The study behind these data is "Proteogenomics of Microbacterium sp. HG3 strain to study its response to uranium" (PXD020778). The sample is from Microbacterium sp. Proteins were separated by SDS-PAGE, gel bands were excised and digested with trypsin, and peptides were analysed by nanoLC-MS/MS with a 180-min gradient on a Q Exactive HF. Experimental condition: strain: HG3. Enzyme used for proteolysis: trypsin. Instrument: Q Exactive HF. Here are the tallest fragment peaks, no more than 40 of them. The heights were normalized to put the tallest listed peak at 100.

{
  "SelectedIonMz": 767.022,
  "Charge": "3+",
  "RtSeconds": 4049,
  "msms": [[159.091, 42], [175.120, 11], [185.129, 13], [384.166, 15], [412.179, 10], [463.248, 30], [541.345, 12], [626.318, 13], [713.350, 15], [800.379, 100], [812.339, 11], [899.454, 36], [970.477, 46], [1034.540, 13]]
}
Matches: {"ALPFHAPM[Oxidation]DWM[Oxidation]AVSSYGASTK": "90%"}
Calculated monoisotopic mass: 2298.0449 Da
Share of listed intensity explained: 80%
Bond coverage: 7 of 20
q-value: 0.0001
Observed mass: 2298.044 Da
Assignments: [(463.248, "y5"), (626.318, "y6"), (713.350, "y7"), (800.379, "y8"), (899.454, "y9"), (970.477, "y10"), (185.129, "b2"), (159.091, "y3-H2O(2+)")]